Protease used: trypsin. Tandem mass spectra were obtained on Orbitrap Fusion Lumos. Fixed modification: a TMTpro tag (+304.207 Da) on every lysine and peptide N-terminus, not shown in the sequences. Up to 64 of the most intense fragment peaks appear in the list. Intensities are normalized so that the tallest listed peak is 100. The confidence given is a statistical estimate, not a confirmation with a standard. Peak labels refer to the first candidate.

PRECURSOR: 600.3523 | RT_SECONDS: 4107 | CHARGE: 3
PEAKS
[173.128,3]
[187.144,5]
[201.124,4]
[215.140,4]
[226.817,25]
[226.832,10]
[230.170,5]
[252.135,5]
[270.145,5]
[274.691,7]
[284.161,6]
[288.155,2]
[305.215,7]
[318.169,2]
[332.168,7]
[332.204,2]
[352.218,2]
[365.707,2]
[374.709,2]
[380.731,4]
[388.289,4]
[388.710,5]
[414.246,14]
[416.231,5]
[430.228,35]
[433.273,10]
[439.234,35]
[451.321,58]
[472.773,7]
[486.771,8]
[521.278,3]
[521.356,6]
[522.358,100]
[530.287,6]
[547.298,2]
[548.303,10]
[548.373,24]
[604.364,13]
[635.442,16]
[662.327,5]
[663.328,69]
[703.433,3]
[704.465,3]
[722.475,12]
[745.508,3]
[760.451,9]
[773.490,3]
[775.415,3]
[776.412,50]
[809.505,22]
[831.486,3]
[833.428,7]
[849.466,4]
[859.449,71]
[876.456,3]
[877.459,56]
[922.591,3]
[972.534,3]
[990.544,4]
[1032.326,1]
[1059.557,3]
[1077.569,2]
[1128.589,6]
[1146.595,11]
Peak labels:
173.128 IS-CO internal
187.144 LT-CO internal
201.124 IS internal
215.140 LT internal
270.145 ISS-H2O internal
288.155 ISS internal
305.215 whole tag
433.273 b(1)
451.321 y(1)
522.358 y(2)
530.287 b(2)-H2O
548.303 b(2)
635.442 y(3)
663.328 b(3)
704.465 y(4)-H2O
722.475 y(4)
776.412 b(4)
809.505 y(5)
849.466 a(5)
859.449 b(5)-H2O
877.459 b(5)
922.591 y(6)
972.534 b(6)-H2O
990.544 b(6)
1059.557 b(7)-H2O
1077.569 b(7)
1146.595 b(8)-H2O
Best hit: QDDLTISSLAK
Estimated probability: 99%
Chemical formula: C66[13C]14H137N15[15N]4O26
Calculated monoisotopic mass: 1798.0333 Da
Mass error: +1.0 ppm
Matched intensity: 65%
Cleavages seen: 10 of 10
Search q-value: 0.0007
Cleavage: one end was not made by the enzyme
Residues whose order the peaks leave open: none